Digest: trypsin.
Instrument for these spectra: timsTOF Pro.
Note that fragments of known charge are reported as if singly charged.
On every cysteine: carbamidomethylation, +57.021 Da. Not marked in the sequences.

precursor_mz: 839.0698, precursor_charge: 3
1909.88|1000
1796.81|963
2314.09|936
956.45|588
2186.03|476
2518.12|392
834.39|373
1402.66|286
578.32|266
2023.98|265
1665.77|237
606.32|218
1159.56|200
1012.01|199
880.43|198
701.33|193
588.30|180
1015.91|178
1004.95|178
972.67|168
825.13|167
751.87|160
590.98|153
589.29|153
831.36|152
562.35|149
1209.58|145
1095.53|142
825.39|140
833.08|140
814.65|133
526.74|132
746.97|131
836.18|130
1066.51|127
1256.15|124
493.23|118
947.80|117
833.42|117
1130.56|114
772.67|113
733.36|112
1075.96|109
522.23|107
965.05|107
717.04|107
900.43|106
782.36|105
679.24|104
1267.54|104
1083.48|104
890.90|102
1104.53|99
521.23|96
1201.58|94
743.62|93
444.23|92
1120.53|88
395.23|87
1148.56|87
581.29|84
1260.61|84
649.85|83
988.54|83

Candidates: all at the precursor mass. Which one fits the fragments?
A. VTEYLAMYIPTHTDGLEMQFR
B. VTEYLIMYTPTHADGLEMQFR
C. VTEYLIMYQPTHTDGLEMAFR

Final answer: B, VTEYLIMYTPTHADGLEMQFR.

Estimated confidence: 99%
Fragment assignments: b4 (493.23), a5 (578.32), y4 (581.29), b5-H2O (588.30), b5 (606.32), y12(2+) (701.33), y13(2+) (751.87), p-H2O(3+) (833.08), y7 (880.43), y17(2+) (1012.01), y9 (1066.51), y14 (1665.77), y15 (1796.81), y16 (1909.88), y18 (2186.03)